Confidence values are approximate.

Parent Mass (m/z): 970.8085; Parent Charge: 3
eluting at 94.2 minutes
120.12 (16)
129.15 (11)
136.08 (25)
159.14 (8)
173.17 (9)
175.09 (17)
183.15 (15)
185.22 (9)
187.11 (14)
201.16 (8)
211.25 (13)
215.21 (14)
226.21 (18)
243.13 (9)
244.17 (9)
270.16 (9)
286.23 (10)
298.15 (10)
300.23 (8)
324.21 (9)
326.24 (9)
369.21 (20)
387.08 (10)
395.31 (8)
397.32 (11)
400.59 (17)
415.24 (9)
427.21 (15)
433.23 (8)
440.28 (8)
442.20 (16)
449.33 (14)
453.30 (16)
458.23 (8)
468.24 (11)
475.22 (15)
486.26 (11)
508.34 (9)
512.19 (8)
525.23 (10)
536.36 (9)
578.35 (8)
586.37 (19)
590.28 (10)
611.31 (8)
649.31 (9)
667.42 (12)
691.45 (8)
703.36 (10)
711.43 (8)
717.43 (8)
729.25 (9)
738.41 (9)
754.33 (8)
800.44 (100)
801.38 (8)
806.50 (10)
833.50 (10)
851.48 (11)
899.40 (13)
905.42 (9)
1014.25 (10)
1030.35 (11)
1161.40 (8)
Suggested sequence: LAPLLETLPQTDTADSDDDVPLDNWR (0.90)
Bonds covered: 11 of 25 | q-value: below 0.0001
Assignments: 159.14: immonium W | 175.09: y1 | 185.22: b2 | 395.31: b4 | 458.23: y3-NH3 | 475.22: y3 | 508.34: b5 | 590.28: y4 | 703.36: y5 | 738.41: b7 | 800.44: y6 | 801.38: y6 isotope | 833.50: b8-H2O | 851.48: b8 | 899.40: y7 | 1030.35: y18^2+ | 1161.40: b22^2+

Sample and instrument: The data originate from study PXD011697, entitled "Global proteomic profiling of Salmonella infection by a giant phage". Species sampled: Salmonella phage SPN3US. Sample conditions: material: cells; medium: M9CA medium with glucose. Digestion enzyme: trypsin. MS used: Orbitrap Fusion Lumos. Fragments were measured at unit resolution, so match them within 0.5 m/z.